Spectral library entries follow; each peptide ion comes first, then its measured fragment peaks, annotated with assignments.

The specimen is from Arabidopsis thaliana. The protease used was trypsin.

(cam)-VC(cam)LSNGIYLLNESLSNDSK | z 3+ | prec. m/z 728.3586
147.112 / 22.95 [y1]
158.092 / 16.80
167.092 / 39.51
175.118 / 56.81
183.149 / 34.56
185.091 / 16.10
187.089 / 40.60
187.143 / 20.43
199.180 / 17.00
200.139 / 16.23
201.123 / 27.21
211.144 / 38.29
215.139 / 20.84
216.096 / 17.08
217.134 / 16.17
226.118 / 26.55
229.118 / 17.35
244.095 / 15.26
249.123 / 19.59
268.165 / 15.03
272.170 / 43.96
310.211 / 15.86
314.100 / 15.99
317.126 / 26.47 [b2]
339.203 / 25.25
430.206 / 21.21 [b3]
458.246 / 17.81
516.190 / 15.03
550.250 / 29.18 [y5]
569.261 / 18.85
588.817 / 65.05
613.313 / 14.94
615.293 / 15.29
640.297 / 23.30
663.340 / 16.58 [y6]
670.327 / 16.56
679.869 / 23.61
688.309 / 100.00 [b6]
696.839 / 16.34
750.363 / 47.87 [y7]
753.388 / 26.06
755.374 / 17.34
758.363 / 15.11
773.391 / 26.49
793.364 / 15.44
801.389 / 53.60 [b7]
806.408 / 17.80
867.420 / 35.55
879.412 / 29.91 [y8]
911.441 / 18.47
928.453 / 16.31
956.499 / 15.64
964.460 / 38.95 [b8]
966.494 / 31.95
976.417 / 18.81 [y9-NH3]
977.476 / 16.12
992.471 / 18.03
993.450 / 54.53 [y9]
1028.500 / 16.67
1056.551 / 38.33
1077.541 / 23.41 [b9]
1086.553 / 22.19
1106.535 / 25.60 [y10]
1176.622 / 32.18
Confidence: 0.90

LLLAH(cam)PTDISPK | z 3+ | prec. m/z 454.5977
147.113 / 8.70 [y1]
157.097 / 1.40 [y3-H2O++]
167.093 / 17.33
185.092 / 2.57 [internal SP]
195.087 / 1.36
199.180 / 57.23 [a2]
211.155 / 2.61
213.087 / 4.31
226.155 / 11.15 [y2-H2O]
227.175 / 15.69 [b2]
238.130 / 1.94 [internal AH(cam)-CO]
239.150 / 1.71
244.165 / 54.98 [y2]
266.125 / 8.78 [internal AH(cam)]
292.141 / 2.09 [internal H(cam)P]
313.187 / 1.32 [y3-H2O]
331.198 / 14.14 [y3]
335.219 / 2.08
353.194 / 3.15
357.250 / 2.96
361.198 / 2.71
379.209 / 22.69 [y7++]
426.271 / 3.69 [y4-H2O]
444.282 / 22.28 [y4]
464.298 / 3.18
467.244 / 2.54 [y8-H2O++]
476.249 / 20.12 [y8++]
492.293 / 7.82 [internal LLAH(cam)]
496.241 / 1.29
508.215 / 3.70 [internal H(cam)PTD]
511.767 / 26.29 [y9++]
514.251 / 2.58 [internal PTDIS]
551.287 / 1.43
559.305 / 9.74 [y5]
568.309 / 100.00 [y10++]
577.309 / 1.30
579.252 / 4.63
582.361 / 3.15
615.846 / 2.25 [y11-H2O++]
624.851 / 49.90 [y11++]
635.376 / 2.52
660.356 / 1.97 [y6]
690.320 / 1.81
692.336 / 26.27
708.332 / 1.93
739.397 / 2.25 [y7-H2O]
757.409 / 29.39 [y7]
761.361 / 3.68
777.424 / 2.95
779.372 / 2.64
795.405 / 3.56
805.420 / 22.86
810.471 / 2.15
864.456 / 2.25
874.441 / 13.78
890.507 / 1.73 [a8]
892.451 / 16.63
918.503 / 5.99 [b8]
951.488 / 1.90 [y8]
977.542 / 1.67
987.526 / 7.24
1005.533 / 9.06
1007.523 / 2.01
1022.524 / 2.30 [y9]
Confidence: 0.90